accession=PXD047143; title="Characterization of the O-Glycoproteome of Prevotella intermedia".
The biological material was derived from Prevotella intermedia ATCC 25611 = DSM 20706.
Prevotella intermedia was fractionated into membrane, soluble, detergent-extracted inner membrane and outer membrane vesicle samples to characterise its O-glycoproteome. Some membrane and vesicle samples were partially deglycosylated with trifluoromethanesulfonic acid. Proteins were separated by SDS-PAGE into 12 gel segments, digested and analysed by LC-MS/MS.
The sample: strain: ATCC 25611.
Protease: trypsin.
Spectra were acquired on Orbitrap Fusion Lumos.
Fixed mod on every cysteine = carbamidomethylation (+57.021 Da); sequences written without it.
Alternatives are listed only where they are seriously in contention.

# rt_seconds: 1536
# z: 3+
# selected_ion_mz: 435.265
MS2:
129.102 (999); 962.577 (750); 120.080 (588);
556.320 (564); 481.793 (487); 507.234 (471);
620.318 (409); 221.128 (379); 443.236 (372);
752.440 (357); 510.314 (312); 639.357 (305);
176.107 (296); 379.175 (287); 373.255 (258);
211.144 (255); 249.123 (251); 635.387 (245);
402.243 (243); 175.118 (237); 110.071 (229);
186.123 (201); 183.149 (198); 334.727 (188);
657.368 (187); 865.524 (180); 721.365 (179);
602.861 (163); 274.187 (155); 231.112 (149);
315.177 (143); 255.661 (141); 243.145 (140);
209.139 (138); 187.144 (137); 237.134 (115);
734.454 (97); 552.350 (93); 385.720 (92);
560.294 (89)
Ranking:
- VGGKPLIEHVVR - 0.99
Modifications: none
Formula: C59H102N18O15
Share of listed intensity explained: 54%
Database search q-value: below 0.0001
Precursor neutral mass: 1302.773 Da
Labelled peaks: 175.118 -> y1+ | 274.187 -> y2+ | 373.255 -> y3+ | 510.314 -> y4+ | 255.661 -> y4++ | 639.357 -> y5+ | 752.440 -> y6+ | 865.524 -> y7+ | 962.577 -> y8+ | 481.793 -> y8++ | 602.861 -> y11++ | 402.243 -> y11+++ | 552.350 -> b6+ | 129.102 -> a2+ | 186.123 -> a3+ | 183.149 -> internal PL-CO | 209.139 -> internal HV-CO | 211.144 -> internal PL | 237.134 -> internal HV | 243.145 -> internal GGK | 110.071 -> imm(H)
Another precursor seems to contribute: FTIQGM[Oxidation]R [z=2] - 249.123 -> b2+ | 379.175 -> y3+ | 507.234 -> y4+ | 620.318 -> y5+ | 721.365 -> y6+